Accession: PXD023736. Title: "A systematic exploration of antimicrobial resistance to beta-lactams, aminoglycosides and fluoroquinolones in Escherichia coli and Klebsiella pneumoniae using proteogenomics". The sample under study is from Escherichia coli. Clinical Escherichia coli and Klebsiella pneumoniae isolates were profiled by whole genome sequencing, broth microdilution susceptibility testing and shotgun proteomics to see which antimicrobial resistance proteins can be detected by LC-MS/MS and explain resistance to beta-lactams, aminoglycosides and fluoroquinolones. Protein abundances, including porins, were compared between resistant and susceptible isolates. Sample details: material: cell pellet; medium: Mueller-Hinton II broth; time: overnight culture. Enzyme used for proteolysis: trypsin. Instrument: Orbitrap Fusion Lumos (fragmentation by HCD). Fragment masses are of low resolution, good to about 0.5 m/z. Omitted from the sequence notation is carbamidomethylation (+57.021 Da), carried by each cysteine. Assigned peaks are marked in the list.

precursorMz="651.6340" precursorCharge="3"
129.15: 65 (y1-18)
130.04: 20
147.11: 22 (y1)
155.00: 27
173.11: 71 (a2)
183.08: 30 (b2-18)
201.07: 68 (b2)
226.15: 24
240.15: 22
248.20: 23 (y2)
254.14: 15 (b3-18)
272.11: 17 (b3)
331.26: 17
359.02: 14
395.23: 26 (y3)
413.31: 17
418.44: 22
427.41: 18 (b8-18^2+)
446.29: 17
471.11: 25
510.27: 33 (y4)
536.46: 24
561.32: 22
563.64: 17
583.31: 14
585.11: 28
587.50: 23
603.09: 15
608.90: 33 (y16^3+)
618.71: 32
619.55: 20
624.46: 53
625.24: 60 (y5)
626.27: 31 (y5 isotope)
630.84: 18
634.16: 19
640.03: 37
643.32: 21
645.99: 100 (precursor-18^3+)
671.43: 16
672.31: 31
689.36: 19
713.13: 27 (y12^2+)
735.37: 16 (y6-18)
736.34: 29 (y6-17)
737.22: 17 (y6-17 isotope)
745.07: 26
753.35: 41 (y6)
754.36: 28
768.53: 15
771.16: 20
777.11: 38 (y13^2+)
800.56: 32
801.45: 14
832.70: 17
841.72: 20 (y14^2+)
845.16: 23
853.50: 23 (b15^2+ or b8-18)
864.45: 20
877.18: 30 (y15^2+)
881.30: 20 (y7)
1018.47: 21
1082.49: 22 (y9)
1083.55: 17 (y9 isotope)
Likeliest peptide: EAAEKDKVSNQQDDM(ox)TK
Posterior probability: 99%
Next best: none close
Modified residues: oxidation on M15
Formula: C77H129N23O34S
Theoretical neutral mass: 1951.8793 Da
Precursor mass error: +0.4 ppm
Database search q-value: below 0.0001
Source protein: Translation initiation factor IF-2 (infB, P0A706)
Protein positions: 151-167
Precursor neutral mass: 1951.880 Da